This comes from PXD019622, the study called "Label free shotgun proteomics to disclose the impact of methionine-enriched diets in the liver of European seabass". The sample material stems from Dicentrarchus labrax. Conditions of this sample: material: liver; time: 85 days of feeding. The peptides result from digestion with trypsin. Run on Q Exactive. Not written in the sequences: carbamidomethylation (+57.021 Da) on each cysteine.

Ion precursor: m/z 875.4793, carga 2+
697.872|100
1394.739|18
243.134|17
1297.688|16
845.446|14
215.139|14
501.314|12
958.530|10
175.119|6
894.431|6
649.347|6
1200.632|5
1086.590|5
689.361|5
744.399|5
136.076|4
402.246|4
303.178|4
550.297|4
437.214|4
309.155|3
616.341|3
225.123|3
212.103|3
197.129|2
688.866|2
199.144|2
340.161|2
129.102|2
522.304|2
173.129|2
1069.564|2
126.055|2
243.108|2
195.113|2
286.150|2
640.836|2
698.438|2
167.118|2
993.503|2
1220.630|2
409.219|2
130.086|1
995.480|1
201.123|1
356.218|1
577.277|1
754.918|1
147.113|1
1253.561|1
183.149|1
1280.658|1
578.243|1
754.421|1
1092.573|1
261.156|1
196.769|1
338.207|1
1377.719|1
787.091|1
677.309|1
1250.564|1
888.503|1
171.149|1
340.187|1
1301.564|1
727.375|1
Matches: {"ELLPPNQLTQDVVQR": 0.99}
PTMs: none
Formula: C76H128N22O25
Share of listed intensity explained: 86%
Bond coverage: 13 of 14
Protein: Farnesyl pyrophosphate synthase (fdps, A0A8C4EZ64)
Residues whose order the peaks leave open: E1-L2
Ion assignments:
167.118  internal PP-CO
171.149  internal VV-CO
175.119  y_1
195.113  internal PP
199.144  internal VV
212.103  internal PN
215.139  a_2
225.123  b_2-H2O
243.108  internal NQ
243.134  b_2
286.150  y_2-NH3
303.178  y_2
309.155  internal PPN
338.207  b_3-H2O
340.161  internal PNQ
356.218  b_3
402.246  y_3
437.214  internal PPNQ
501.314  y_4
550.297  internal PPNQL
616.341  y_5
640.836  y_11-NH3 2+
649.347  y_11 2+
688.866  y_12-H2O 2+
689.361  y_12-NH3 2+
697.872  y_12 2+
727.375  y_6-NH3
744.399  y_6
754.421  y_13 2+
754.918  y_13 2+ isotope
845.446  y_7
958.530  y_8
1069.564  y_9-NH3
1086.590  y_9
1200.632  y_10
1280.658  y_11-NH3
1297.688  y_11
1377.719  y_12-NH3
1394.739  y_12